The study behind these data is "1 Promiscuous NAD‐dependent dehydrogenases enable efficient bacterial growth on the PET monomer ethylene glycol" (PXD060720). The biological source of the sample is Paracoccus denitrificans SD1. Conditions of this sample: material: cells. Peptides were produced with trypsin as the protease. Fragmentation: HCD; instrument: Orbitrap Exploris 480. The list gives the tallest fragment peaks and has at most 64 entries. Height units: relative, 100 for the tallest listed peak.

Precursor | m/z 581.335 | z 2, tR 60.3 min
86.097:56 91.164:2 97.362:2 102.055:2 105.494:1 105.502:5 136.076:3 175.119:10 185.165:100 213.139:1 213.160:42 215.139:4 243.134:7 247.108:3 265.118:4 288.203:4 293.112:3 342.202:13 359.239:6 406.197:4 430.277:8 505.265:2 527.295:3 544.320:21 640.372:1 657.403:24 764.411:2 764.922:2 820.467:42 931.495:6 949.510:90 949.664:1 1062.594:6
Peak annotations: y1 (175.119); y2 (288.203); y3 (359.239); y4 (430.277); y5 (544.320); y6 (657.403); y7 (820.467); y8 (949.510); y9 (1062.594); b2 (213.160); b3 (342.202); b4 (505.265); y5-NH3 (527.295); y6-NH3 (640.372); y8-H2O (931.495); a2 (185.165); int. IE-CO (215.139); int. IE (243.134); int. EY-CO (265.118); int. EY (293.112); int. IEY (406.197); imm L/I (86.097); imm E (102.055); imm Y (136.076)
Peptide matches:
  VIEYLNAALR, 0.99
Explained intensity: 96%; Protein match: Bacterioferritin (Pden_0616, A1AZN4); Position in protein: 7-16; Species: Paracoccus denitrificans; Precursor neutral mass: 1160.655 Da